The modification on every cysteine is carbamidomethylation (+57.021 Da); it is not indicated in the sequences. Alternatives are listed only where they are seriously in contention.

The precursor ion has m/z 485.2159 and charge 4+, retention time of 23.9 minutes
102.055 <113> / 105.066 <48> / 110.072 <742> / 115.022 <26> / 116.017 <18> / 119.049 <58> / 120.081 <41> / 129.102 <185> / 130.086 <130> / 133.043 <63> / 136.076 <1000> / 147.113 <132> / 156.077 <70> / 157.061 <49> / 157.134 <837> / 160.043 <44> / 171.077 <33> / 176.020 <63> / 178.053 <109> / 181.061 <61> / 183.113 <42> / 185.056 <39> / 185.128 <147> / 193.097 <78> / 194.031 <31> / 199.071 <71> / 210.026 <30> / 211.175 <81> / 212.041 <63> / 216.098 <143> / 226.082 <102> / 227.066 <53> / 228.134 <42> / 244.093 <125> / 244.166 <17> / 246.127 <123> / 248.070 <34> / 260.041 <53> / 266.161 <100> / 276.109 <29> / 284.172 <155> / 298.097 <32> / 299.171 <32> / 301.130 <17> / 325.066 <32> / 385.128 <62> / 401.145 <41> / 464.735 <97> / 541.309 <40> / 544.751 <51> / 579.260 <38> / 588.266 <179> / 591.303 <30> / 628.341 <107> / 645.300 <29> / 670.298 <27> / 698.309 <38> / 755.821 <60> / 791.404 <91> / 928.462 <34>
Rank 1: ALNEDGYSCHYSGSLHK (99%)
Elemental formula: C82H120N24O29S
Precursor error: -1.5 ppm
Share of listed intensity explained: 77%
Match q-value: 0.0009
Marked peaks:
102.055  immonium E
110.072  immonium H
129.102  y1-H2O
130.086  y1-NH3
133.043  immonium C(cam)
136.076  immonium Y
147.113  y1
157.134  a2
185.128  b2
216.098  int NE-CO
226.082  int NE-H2O
228.134  int LN
244.093  int NE
248.070  int SC
266.161  y2-H2O
284.172  y2
298.097  int CH
299.171  b3
301.130  int HY
385.128  int SCH
464.735  y8^2+
541.309  y5
544.751  y9^2+
579.260  y10-H2O^2+
588.266  y10^2+
628.341  y6
698.309  y12^2+
755.821  y13^2+
791.404  y7
928.462  y8

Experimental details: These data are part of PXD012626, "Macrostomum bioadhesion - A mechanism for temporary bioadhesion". This sample is of Macrostomum lignano origin. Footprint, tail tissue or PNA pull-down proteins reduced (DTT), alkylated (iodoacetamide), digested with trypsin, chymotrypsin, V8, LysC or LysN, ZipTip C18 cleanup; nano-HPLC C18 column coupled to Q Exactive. enzyme=trypsin. Precursors were fragmented using HCD; instrument: Q Exactive.